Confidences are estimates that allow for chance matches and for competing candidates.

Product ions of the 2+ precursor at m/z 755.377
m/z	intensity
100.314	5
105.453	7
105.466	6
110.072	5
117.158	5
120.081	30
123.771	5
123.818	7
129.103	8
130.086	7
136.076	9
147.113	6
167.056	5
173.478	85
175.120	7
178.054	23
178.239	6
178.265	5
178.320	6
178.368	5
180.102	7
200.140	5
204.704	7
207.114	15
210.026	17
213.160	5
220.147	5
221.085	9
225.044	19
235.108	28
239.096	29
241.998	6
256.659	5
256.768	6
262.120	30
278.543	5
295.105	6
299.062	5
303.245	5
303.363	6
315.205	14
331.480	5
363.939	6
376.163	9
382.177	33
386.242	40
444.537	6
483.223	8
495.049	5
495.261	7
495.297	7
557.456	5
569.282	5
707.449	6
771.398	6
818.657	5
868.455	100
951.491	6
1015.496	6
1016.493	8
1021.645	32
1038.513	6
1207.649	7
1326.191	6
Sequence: SFFLM(ox)PGEAQPAAK, probability 99%
Calculated mass: 1508.7334 Da | Matched intensity: 38% | Bonds covered: 7 of 13 | From protein: Menaquinone reductase, molybdopterin-binding-like subunit (qrcB, Q72E84) | Protein positions: 171-184 | Taxon: Nitratidesulfovibrio vulgaris | Neutral mass: 1508.739 Da
Peaks accounted for:
100.314	5	unknown
105.453	7	unknown
105.466	6	unknown
110.072	5	unknown
117.158	5	unknown
120.081	30	Imm-F
123.771	5	unknown
123.818	7	unknown
129.103	8	y1-H2O
130.086	7	y1-NH3
136.076	9	unknown
147.113	6	y1
167.056	5	unknown
173.478	85	unknown
175.120	7	unknown
178.054	23	unknown
178.239	6	unknown
178.265	5	unknown
178.320	6	unknown
178.368	5	unknown
180.102	7	unknown
200.140	5	y2-H2O
204.704	7	unknown
207.114	15	a2
210.026	17	unknown
213.160	5	unknown
220.147	5	unknown
221.085	9	unknown
225.044	19	unknown
235.108	28	b2
239.096	29	unknown
241.998	6	unknown
256.659	5	unknown
256.768	6	unknown
262.120	30	unknown
278.543	5	unknown
295.105	6	unknown
299.062	5	unknown
303.245	5	unknown
303.363	6	unknown
315.205	14	unknown
331.480	5	unknown
363.939	6	unknown
376.163	9	unknown
382.177	33	b3
386.242	40	y4
444.537	6	unknown
483.223	8	int(PGEAQ)
495.049	5	unknown
495.261	7	b4
495.297	7	unknown
557.456	5	unknown
569.282	5	unknown
707.449	6	unknown
771.398	6	y8
818.657	5	unknown
868.455	100	y9
951.491	6	y10-CH4SO
1015.496	6	y10
1016.493	8	unknown
1021.645	32	unknown
1038.513	6	unknown
1207.649	7	unknown
1326.191	6	unknown

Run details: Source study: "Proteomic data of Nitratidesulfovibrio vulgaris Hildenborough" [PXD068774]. The sample was prepared from Nitratidesulfovibrio vulgaris str. Hildenborough. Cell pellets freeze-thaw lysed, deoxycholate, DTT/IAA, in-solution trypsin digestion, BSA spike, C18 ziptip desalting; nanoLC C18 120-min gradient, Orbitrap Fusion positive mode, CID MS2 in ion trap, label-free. Conditions of this sample: strain: Hildenborough DSM 644; material: whole cell pellet; treatment: no sulfamethoxazole; dose: 0 µM; medium: hydrogen, acetate, sulfate; time: day 31, late stationary phase; extract: tryptic digest of crude extract. Cleaved with trypsin. MS/MS on Orbitrap Fusion, fragmentation by HCD.